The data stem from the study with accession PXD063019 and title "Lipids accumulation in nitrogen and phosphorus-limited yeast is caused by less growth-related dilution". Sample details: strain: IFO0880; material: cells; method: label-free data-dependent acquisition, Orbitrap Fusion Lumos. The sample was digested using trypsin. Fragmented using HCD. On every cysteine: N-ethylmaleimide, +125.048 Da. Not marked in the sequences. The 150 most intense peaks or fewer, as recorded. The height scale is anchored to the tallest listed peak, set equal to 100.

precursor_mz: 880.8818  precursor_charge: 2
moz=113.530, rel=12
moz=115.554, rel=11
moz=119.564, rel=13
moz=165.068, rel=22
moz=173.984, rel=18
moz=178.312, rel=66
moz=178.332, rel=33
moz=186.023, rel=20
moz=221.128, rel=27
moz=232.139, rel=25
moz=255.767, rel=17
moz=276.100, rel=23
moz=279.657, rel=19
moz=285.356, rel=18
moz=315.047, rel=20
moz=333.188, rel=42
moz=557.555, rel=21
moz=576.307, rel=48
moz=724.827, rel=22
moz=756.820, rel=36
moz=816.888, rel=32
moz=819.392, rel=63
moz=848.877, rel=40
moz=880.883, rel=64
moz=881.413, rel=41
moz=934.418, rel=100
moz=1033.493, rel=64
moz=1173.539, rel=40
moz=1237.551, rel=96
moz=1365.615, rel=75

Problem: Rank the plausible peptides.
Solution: TFM[Oxidation]QGM[Oxidation]VDNEGSVTGR (confidence 99%)

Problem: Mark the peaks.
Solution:
| m/z | ion |
|---|---|
| 934.42 | y9 |
| 1237.55 | y12 |
| 1365.62 | y13 |
| 880.88 | p++ |
| 1033.49 | y10 |
| 819.39 | y8 |
| 576.31 | y6 |
| 333.19 | y3 |
| 848.88 | p-CH4SO++ |
| 1173.54 | y12-CH4SO |
| 756.82 | y14++ |
| 221.13 | a2 |
| 232.14 | y2 |
| 276.10 | int M[Oxidation]Q |
| 724.83 | y14-CH4SO++ |

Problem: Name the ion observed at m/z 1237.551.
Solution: The identity of the m/z 1237.551 peak is y12: the last 12 residues (GMVDNEGSVTGR), charge 1+.

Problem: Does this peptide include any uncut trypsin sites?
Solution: Missed cleavages: none.